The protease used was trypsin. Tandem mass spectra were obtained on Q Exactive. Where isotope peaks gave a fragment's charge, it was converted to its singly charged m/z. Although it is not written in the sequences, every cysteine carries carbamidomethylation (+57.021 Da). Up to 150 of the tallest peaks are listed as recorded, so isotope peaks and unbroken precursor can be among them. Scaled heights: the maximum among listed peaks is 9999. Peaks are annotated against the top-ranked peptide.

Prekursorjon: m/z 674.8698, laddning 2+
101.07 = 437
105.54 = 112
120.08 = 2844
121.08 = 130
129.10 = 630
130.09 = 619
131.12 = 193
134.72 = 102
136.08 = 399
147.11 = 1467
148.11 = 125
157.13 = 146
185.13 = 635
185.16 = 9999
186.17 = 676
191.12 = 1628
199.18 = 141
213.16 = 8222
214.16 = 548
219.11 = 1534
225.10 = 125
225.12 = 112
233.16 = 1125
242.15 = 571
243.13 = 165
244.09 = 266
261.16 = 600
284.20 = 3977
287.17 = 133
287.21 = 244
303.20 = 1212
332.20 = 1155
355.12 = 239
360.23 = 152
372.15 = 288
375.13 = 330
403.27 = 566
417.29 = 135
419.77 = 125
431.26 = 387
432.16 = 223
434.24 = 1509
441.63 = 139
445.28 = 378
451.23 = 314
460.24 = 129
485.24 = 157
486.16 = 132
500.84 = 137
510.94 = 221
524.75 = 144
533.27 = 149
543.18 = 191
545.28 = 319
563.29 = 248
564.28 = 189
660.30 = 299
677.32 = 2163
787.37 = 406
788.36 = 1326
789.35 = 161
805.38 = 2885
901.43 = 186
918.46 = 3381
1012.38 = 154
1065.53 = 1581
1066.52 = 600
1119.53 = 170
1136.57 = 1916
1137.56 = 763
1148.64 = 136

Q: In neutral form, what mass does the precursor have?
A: 1347.725 Da, obtained as 2 × (m/z − 1.00728).

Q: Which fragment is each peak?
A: 147.11 (y1+), 303.20 (y3+), 434.24 (y4+), 563.29 (y5+), 677.32 (y6+), 805.38 (y7+), 918.46 (y8+), 1065.53 (y9+), 533.27 (y9++), 1136.57 (y10+), 213.16 (b2+), 284.20 (b3+), 431.26 (b4+), 129.10 (y1-H2O+), 130.09 (y1-NH3+), 545.28 (y5-H2O+), 660.30 (y6-NH3+), 787.37 (y7-H2O+), 788.36 (y7-NH3+), 901.43 (y8-NH3+), 451.23 (y8-NH3++), 524.75 (y9-NH3++), 185.16 (a2+), 403.27 (a4+), 157.13 (LA-CO internal), 185.13 (LA internal), 191.12 (AF-CO internal), 219.11 (AF internal), 233.16 (FL-CO internal), 242.15 (LQ internal), 244.09 (NE internal), 261.16 (FL internal), 332.20 (LAF internal), 372.15 (QNE internal), 375.13 (NEM internal), 432.16 (NEMG internal), 445.28 (LAFL internal), 101.07 (immonium Q), 120.08 (immonium F), 121.08 (immonium F M+1), 148.11 (y1+ M+1), 186.17 (a2+ M+1), 214.16 (b2+ M+1)

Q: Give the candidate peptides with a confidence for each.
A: VLAFLQNEMGVK
Confidence: firm